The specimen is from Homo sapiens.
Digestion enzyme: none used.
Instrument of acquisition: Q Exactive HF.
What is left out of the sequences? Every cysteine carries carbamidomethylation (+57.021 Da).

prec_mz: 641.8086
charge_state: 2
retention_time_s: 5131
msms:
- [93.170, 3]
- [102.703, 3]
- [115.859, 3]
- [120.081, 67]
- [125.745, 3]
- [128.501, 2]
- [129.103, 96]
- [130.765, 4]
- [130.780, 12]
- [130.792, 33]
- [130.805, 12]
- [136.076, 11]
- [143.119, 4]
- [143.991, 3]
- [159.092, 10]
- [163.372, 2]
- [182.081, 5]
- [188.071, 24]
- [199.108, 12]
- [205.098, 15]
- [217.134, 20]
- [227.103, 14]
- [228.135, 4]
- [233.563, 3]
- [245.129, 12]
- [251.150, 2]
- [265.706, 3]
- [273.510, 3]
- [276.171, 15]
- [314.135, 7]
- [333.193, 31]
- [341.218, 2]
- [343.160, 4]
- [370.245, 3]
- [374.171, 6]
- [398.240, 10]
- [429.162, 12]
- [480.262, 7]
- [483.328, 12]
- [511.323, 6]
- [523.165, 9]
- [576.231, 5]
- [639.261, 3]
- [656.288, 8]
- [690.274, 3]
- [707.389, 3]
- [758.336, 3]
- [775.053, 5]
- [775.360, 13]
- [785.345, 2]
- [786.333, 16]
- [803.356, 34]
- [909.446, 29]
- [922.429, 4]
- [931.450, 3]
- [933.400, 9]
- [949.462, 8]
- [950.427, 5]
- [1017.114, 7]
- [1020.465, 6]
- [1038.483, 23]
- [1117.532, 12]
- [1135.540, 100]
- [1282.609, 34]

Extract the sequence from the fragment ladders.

Taking the precursor at m/z 641.8086 with its charge of 2+, we get a neutral mass of 1281.603 Da.

y ladder, read from the C-terminal end, beginning with water plus a proton (19.018):
y1 205.098: +186.080 = W
y2 333.193: +128.095 = K
y3 480.262: +147.069 = F
y5 707.389: +227.127 = tentatively A + R, or L/I + N, or Q + V, order unknown
y7 909.446: +202.057 = tentatively D + S, order unknown
y8 1038.483: +129.037 = E
y9 1135.540: +97.057 = P
MH+ exceeds the last y ion by 147.07, corresponding to F

b ladder from the N-terminus, baseline proton = 1.007:
b2 245.129: +244.122 = tentatively F + P, or L/I + M, order unknown
b3 374.171: +129.042 = E
b5 576.231: +202.060 = tentatively A + M, or D + S, order unknown
b6 690.274: +114.043 = N
b7 803.356: +113.082 = L/I
b8 950.427: +147.071 = F
Final b -> MH+ less water: 314.17 = tentatively K + W, order unknown

Putting the steps together: FPE<gap 202.060>NLFKW. This is not a full sequence. I and L are not distinguished.

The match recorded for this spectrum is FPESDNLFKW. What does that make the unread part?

SD weighs 202.059, for the gap of 202.060.
Calculated mass 1281.603 Da; observed 1281.603 Da.

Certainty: 0.99
Matched peaks: 205.098 (y1) | 333.193 (y2) | 480.262 (y3) | 707.389 (y5) | 909.446 (y7) | 1038.483 (y8) | 1135.540 (y9) | 245.129 (b2) | 374.171 (b3) | 576.231 (b5) | 690.274 (b6) | 803.356 (b7) | 950.427 (b8) | 1117.532 (y9-18) | 785.345 (b7-18) | 786.333 (b7-17) | 933.400 (b8-17) | 217.134 (a2) | 775.360 (a7) | 922.429 (a8) | 1282.609 (p) | 199.108 (int PE-28) | 227.103 (int PE) | 228.135 (int NL) | 276.171 (int FK) | 314.135 (int PES) | 343.160 (int DNL) | 429.162 (int PESD) | 656.288 (int PESDNL) | 120.081 (imm(F)) | 159.092 (imm(W))